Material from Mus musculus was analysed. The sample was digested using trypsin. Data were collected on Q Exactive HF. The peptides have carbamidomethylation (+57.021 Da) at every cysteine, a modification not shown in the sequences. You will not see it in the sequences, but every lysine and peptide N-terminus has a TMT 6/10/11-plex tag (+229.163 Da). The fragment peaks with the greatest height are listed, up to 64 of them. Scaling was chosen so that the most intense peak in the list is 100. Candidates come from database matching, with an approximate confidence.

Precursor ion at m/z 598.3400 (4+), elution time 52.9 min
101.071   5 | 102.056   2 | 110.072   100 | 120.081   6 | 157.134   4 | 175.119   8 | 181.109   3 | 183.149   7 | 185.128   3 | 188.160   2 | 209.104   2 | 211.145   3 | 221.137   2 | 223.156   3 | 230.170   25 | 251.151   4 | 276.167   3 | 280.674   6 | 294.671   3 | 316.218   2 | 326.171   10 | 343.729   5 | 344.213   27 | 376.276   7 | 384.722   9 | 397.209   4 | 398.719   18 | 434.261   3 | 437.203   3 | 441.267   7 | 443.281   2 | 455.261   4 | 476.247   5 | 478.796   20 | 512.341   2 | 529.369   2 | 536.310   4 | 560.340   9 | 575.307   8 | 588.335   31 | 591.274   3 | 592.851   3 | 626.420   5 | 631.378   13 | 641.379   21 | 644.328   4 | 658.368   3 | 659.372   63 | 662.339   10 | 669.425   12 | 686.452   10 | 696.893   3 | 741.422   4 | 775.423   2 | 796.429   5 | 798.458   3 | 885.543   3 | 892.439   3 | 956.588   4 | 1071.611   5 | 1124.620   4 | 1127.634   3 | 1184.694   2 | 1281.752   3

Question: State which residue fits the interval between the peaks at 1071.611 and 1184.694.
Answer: They sit 113.083 apart, and that matches leucine or isoleucine (L/I) (residue mass 113.084).

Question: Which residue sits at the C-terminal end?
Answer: Residue: arginine (R).

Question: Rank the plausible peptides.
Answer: {"NPFAHLAEPLDAAQPGKR": "99%"}

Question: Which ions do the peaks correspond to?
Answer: 110.072 is immonium H | 659.372 is b4 | 588.335 is b3 | 344.213 is b1 | 230.170 is tag ion | 641.379 is y10++ | 478.796 is y7++ | 398.719 is b5++ | 631.378 is a4 | 669.425 is y4-NH3 | 686.452 is y4 | 326.171 is PLD internal | 560.340 is a3 | 175.119 is y1 | 441.267 is b2 | 183.149 is PL-CO internal | 120.081 is immonium F | 1071.611 is y8 | 101.071 is immonium Q | 343.729 is y4++ | 796.429 is b5 | 397.209 is PLDA internal | 536.310 is y8++ | 251.151 is HL internal | 741.422 is y12++ | 956.588 is y7 | 157.134 is LA-CO internal | 455.261 is b6++ | 185.128 is LA internal | 211.145 is PL internal | 885.543 is y6 | 223.156 is HL-CO internal | 181.109 is AH-CO internal | 592.851 is y9++ | 696.893 is y11-H2O++ | 1281.752 is y10 | 316.218 is a1 | 443.281 is y6++ | 102.056 is immonium E | 209.104 is AH internal | 512.341 is PGK internal | 1184.694 is y9
Apparently also in the isolation window: MVDSLQTSLDAETR/3 at m/z 598.98, with 276.167 is y2 | 476.247 is y4 | 575.307 is b3 | 591.274 is y5 | 662.339 is b4 | 775.423 is b5 | 892.439 is y8